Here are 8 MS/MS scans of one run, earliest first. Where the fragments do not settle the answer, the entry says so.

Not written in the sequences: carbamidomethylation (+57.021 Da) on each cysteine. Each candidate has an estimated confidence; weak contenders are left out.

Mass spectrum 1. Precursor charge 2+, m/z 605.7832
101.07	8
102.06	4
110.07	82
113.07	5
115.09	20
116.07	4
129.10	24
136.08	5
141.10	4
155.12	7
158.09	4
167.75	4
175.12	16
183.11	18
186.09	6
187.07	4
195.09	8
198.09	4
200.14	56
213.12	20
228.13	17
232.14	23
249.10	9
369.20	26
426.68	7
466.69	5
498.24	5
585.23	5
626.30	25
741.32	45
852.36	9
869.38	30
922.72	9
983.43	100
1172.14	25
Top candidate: NLNQDQQ(+0.98)HGR (85%) or NLNQDQ(+0.98)QHGR (10%)
PTMs: deamidation on Q7
Error: +2.6 ppm
Ions assigned for the leading candidate: 983.43 [y8]; 110.07 [H immonium]; 200.14 [a2]; 741.32 [y6]; 869.38 [y7]; 369.20 [y3]; 626.30 [y5]; 232.14 [y2]; 228.13 [b2]; 175.12 [y1]; 852.36 [y7-NH3]; 101.07 [Q immonium]; 195.09 [internal HG]; 426.68 [y7-NH3²⁺]; 498.24 [y4]; 158.09 [y1-NH3]

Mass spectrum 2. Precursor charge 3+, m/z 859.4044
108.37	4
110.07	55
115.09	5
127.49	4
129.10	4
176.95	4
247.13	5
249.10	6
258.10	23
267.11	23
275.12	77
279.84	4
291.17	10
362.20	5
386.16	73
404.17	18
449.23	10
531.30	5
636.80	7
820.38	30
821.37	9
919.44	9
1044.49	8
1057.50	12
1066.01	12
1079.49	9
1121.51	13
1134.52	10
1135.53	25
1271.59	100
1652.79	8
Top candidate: HHEPSTRAGSSRHSQ(+0.98)VGQGESAGSK picked at isotope +1 (75%) or HHEPSTRAGSSRHSQVGQGESAGSK picked at isotope +2 (15%)
Ions assigned for the leading candidate: 275.12 [b2]; 386.16 [b3-H2O]; 110.07 [H immonium]; 820.38 [y9]; 1135.53 [y12]; 267.11 [internal HE]; 404.17 [b3]; 449.23 [y5]; 291.17 [y3]; 1134.52 [b22-NH3²⁺]; 919.44 [y10]; 821.37 [y17-H2O²⁺]; 636.80 [y13²⁺]; 249.10 [internal HE-H2O]; 362.20 [y4]; 247.13 [a2]; 129.10 [y1-H2O]

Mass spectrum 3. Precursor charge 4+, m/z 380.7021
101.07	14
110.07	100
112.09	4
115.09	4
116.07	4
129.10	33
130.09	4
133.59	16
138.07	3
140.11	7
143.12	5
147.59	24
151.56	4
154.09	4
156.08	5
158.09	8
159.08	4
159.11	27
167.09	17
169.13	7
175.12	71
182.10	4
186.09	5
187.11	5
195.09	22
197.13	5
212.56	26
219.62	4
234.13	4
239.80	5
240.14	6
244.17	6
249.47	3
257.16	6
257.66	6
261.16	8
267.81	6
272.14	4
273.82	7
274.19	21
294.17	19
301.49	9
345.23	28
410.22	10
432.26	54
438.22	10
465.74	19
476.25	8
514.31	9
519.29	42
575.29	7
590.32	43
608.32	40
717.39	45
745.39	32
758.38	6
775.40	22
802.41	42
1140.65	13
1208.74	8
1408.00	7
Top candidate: RHSGIGHGQASSAVR (99%)
PTMs: none
Error: +1.9 ppm
Ions assigned: 110.07 [H immonium]; 175.12 [y1]; 432.26 [y4]; 717.39 [a7]; 590.32 [y6]; 802.41 [b8]; 519.29 [y5]; 608.32 [b6]; 745.39 [b7]; 345.23 [y3]; 147.59 [b2²⁺]; 195.09 [internal GH]; 775.40 [y8]; 274.19 [y2]; 465.74 [b9²⁺]; 294.17 [b2]; 167.09 [internal GH-CO]; 101.07 [Q immonium]; 438.22 [b4]; 476.25 [y10-H2O²⁺]; 158.09 [y1-NH3]; 758.38 [y8-NH3]; 257.16 [y2-NH3]; 186.09 [internal GQ]; 182.10 [b3-H2O²⁺]; 159.08 [internal AS]; 112.09 [R-NH3 immonium]; 219.62 [b4²⁺]

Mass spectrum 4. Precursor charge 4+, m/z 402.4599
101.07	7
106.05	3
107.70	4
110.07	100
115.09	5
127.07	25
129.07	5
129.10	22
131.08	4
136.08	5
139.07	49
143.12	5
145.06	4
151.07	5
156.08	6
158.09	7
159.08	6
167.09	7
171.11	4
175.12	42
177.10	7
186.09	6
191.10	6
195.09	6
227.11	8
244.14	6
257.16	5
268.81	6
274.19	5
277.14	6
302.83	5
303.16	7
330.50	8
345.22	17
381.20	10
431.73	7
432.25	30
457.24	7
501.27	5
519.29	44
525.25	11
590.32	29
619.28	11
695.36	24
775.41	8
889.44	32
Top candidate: SRHSGIGHGQASSAVR (99%)
PTMs: none
Error: +1.3 ppm
Ions assigned: 110.07 [H immonium]; 519.29 [y5]; 175.12 [y1]; 889.44 [b9]; 432.25 [y4]; 590.32 [y6]; 695.36 [b7]; 345.22 [y3]; 525.25 [b5]; 381.20 [b3]; 227.11 [b2-NH3]; 775.41 [y8]; 167.09 [internal GH-CO]; 101.07 [Q immonium]; 158.09 [y1-NH3]; 195.09 [internal GH]; 159.08 [internal AS]; 186.09 [internal GQ]; 191.10 [b3²⁺]; 244.14 [b2]; 143.12 [internal GI-CO]; 257.16 [y2-NH3]; 274.19 [y2]; 131.08 [internal AS-CO]; 171.11 [internal GI]; 145.06 [internal SG]

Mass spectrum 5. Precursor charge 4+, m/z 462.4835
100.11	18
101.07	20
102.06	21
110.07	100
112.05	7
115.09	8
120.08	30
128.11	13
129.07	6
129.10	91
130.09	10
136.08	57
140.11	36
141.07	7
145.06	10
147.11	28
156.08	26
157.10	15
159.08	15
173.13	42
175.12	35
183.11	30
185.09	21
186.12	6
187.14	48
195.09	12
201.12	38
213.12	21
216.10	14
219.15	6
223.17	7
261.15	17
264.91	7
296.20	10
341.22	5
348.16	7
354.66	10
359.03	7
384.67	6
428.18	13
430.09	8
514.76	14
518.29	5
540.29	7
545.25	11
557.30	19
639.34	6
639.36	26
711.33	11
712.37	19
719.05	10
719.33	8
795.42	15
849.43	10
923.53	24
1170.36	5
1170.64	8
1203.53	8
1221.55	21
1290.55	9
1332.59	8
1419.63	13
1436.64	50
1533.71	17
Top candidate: VTIPSQDQEHGHKENK (99%)
PTMs: none
Error: +4.3 ppm
Ions assigned: 110.07 [H immonium]; 129.10 [y1-H2O]; 1436.64 [y12]; 173.13 [a2]; 201.12 [b2]; 183.11 [b2-H2O]; 147.11 [y1]; 1221.55 [y10]; 102.06 [E immonium]; 101.07 [Q immonium]; 712.37 [y6]; 261.15 [y2]; 1533.71 [y13]; 1419.63 [y12-NH3]; 428.18 [internal PSQD]; 545.25 [y9-NH3²⁺]; 849.43 [y7]; 296.20 [b3-H2O]; 130.09 [y1-NH3]; 1332.59 [y11-NH3]; 1203.53 [y10-H2O]; 518.29 [y4]

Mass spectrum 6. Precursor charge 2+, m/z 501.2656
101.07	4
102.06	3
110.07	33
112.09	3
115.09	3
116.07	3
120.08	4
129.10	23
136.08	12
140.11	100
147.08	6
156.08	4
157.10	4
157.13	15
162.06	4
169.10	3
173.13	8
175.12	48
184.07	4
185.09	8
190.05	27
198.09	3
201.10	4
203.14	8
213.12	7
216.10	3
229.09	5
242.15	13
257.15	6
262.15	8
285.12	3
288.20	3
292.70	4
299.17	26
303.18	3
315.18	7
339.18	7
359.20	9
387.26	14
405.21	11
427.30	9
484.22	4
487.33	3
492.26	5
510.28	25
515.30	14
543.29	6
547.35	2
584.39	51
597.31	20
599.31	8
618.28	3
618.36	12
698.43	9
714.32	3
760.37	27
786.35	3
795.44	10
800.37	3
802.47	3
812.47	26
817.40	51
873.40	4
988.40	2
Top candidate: K(+56.03)GYSPTHR (90%)
PTMs: propionylation on K1
Error: +7.6 ppm
Ions assigned: 817.40 [y7]; 175.12 [y1]; 110.07 [H immonium]; 760.37 [y6]; 510.28 [y4]; 597.31 [y5]; 157.13 [a1]; 242.15 [b2]; 136.08 [Y immonium]; 405.21 [b3]; 112.09 [R-NH3 immonium]; 800.37 [y7-NH3]

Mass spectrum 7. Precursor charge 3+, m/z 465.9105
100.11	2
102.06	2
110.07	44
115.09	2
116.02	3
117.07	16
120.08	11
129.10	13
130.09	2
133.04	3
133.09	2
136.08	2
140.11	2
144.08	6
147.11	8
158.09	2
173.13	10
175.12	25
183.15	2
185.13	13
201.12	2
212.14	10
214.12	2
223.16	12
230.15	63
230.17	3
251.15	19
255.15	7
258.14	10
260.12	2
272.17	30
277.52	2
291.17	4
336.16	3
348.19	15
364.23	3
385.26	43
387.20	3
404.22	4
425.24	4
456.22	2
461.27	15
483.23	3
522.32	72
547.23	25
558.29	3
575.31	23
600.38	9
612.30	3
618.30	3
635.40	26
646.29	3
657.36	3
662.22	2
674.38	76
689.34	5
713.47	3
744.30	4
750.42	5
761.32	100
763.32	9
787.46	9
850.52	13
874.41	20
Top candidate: RETCVDLHLPR (99%)
PTMs: only the fixed ones
Error: +0.6 ppm
Ions assigned: 761.32 [b6]; 522.32 [y4]; 110.07 [H immonium]; 385.26 [y3]; 272.17 [y2]; 635.40 [y5]; 175.12 [y1]; 547.23 [b4]; 874.41 [b7]; 251.15 [internal LH]; 223.16 [internal LH-CO]; 255.15 [y2-NH3]; 750.42 [y6]; 744.30 [b6-NH3]; 646.29 [b5]; 618.30 [a5]; 133.04 [C(cam) immonium]; 364.23 [internal LHL]; 387.20 [b3]; 158.09 [y1-NH3]; 102.06 [E immonium]

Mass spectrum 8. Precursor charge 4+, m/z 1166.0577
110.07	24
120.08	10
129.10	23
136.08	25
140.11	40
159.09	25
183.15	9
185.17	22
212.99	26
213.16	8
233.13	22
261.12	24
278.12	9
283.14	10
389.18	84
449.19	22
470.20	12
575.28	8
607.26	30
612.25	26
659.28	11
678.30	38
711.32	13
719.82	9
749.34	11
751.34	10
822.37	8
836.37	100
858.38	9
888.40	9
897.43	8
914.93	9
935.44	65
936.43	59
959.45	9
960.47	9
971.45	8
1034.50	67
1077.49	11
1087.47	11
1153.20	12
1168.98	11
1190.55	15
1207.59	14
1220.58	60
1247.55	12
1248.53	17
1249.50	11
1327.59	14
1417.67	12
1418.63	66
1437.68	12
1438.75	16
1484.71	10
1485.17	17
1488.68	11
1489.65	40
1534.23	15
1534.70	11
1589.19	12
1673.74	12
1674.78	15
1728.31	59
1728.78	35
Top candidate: no peptide assigned

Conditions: The digest was prepared with trypsin. What were the spectra measured on? Q Exactive HF.